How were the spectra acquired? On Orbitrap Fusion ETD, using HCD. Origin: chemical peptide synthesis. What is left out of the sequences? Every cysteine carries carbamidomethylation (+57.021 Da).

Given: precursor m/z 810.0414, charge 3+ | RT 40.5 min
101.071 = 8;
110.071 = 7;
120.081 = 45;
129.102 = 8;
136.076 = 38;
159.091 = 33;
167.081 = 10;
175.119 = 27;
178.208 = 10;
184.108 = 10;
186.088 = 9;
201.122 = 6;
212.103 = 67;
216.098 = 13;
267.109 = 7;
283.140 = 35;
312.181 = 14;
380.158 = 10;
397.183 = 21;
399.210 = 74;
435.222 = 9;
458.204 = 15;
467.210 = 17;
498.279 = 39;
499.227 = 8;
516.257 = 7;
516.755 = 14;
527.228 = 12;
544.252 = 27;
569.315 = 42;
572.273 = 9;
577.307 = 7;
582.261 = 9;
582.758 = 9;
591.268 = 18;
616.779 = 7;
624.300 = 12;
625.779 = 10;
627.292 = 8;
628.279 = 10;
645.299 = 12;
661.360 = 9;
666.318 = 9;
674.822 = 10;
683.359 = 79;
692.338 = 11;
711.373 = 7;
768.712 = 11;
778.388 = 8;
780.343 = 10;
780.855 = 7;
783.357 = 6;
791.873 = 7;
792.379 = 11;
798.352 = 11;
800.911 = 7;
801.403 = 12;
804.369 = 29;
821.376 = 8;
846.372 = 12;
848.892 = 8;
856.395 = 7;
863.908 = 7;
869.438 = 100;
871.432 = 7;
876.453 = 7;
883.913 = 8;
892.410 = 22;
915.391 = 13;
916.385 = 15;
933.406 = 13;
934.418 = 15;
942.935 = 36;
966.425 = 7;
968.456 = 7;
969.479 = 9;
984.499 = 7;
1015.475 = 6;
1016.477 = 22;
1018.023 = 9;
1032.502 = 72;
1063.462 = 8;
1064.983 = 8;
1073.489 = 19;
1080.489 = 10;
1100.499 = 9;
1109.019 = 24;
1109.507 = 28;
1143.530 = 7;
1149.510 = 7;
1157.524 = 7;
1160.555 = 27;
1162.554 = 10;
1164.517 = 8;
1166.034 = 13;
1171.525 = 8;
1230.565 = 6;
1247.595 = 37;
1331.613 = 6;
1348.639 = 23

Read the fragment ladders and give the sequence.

For the precursor at m/z 810.0414 in charge state 3+, the neutral mass is 2427.102 Da.

y ladder (C-terminus first), start = water + proton (19.018):
y1 175.119: +156.101 = R
y2 312.181: +137.062 = H
y3 399.210: +87.029 = S
y4 498.279: +99.069 = V
y5 569.315: +71.036 = A
y6 683.359: +114.044 = N
y7 869.438: +186.079 = W
y8 1032.502: +163.064 = Y
y9 1160.555: +128.053 = Q
y10 1247.595: +87.040 = S
y11 1348.639: +101.044 = T
Beyond the last y ion, up to the whole peptide (MH+): 1079.47 = a gap that this step does not resolve

Reading from the N-terminal end, the b series starts at a proton (1.007):
b2 212.103: +211.096 = a gap that could be N + P
b3 283.140: +71.037 = A
b4 397.183: +114.043 = N
b5 544.252: +147.069 = F
b6 645.299: +101.047 = T
b8 846.372: +201.073 = a gap that could be N + S
b9 933.406: +87.034 = S

Between the cleavages of b 933.406 and y 1348.639, by the precursor mass: 147.07 = F

Combined: (211.096 Da)ANFT(201.073 Da)SFTSQYWNAVSHR. These steps give only the mass of each gap.

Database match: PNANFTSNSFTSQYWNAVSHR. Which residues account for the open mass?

- PN: calculated 211.096, observed 211.096
- SN: calculated 201.075, observed 201.073
Whole peptide: calculated 2427.099 Da, measured 2427.102.

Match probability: 99%
Explained peaks: 101.07: immonium Q, 110.07: immonium H, 120.08: immonium F, 136.08: immonium Y, 159.09: immonium W, 175.12: y1, 184.11: a2, 186.09: internal NA, 212.10: b2, 216.10: internal SQ, 283.14: b3, 312.18: y2, 380.16: b4-NH3, 397.18: b4, 399.21: y3, 435.22: y7 2+, 498.28: y4, 516.26: a5, 516.76: y8 2+, 527.23: b5-NH3, 544.25: b5, 569.32: y5, 572.27: y9-NH3 2+, 624.30: y10 2+, 627.29: b6-H2O, 628.28: b6-NH3, 645.30: b6, 674.82: y11 2+, 683.36: y6, 783.36: y13-NH3 2+, 791.87: y13 2+, 792.38: y13 2+ isotope, 804.37: parent-NH3 3+, 846.37: b8, 848.89: y14 2+, 869.44: y7, 892.41: y15 2+, 915.39: b9-H2O, 916.39: b9-NH3, 933.41: b9, 934.42: y16-NH3 2+, 942.94: y16 2+, 1015.48: y8-NH3, 1016.48: y17 2+, 1032.50: y8, 1064.98: y18-NH3 2+, 1073.49: y18 2+, 1100.50: y19-NH3 2+, 1109.02: y19 2+, 1109.51: y19 2+ isotope, 1143.53: y9-NH3, 1157.52: y20-NH3 2+, 1160.56: y9, 1166.03: y20 2+, 1230.57: y10-NH3, 1247.60: y10, 1331.61: y11-NH3, 1348.64: y11